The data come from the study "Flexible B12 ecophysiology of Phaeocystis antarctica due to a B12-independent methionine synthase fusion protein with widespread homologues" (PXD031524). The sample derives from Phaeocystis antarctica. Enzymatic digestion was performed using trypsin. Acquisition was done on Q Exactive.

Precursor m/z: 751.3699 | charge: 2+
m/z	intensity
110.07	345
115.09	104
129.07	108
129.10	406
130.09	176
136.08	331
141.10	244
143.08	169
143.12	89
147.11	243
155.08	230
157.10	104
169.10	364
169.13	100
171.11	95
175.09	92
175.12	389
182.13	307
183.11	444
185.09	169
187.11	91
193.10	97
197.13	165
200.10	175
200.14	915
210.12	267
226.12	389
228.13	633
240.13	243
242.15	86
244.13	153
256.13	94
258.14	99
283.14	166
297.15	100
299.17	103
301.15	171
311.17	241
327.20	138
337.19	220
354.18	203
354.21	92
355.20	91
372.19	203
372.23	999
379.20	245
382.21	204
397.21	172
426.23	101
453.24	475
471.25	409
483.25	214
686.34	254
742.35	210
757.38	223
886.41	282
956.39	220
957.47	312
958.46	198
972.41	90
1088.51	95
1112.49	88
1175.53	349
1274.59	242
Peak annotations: 147.11 y1 +K; 372.23 y3 +PQ; 686.34 y7; 757.38 y8 +A; 379.20 y8^2; 886.41 y9 +E; 957.47 y10 +A; 1088.51 y11 +M; 1175.53 y12 +S; 1274.59 y13 +V; 228.13 b2 +QV; 327.20 b3 +V; 129.10 y1-H2O; 130.09 y1-NH3; 258.14 y2-NH3; 354.21 y3-H2O; 355.20 y3-NH3; 483.25 y4-H2O; 210.12 b2-H2O; 397.21 b4-NH3; 1112.49 b12-H2O; 200.14 a2; 742.35 precursor-H2O^2; 129.07 int. AG; 169.10 int. VS-H2O; 187.11 int. VS; 226.12 int. PQ
Potential peptides:
- QVVSMAEAGGAEPQK: near certain
Modifications: none
Formula: C62H104N18O23S
Calculated monoisotopic mass: 1500.7242 Da
Precursor error: +0.7 ppm
Intensity explained: 51%
From protein: Uncharacterized protein (PANT1444_LOCUS21598, A0A7S0I5Z1)
Observed mass: 1500.725 Da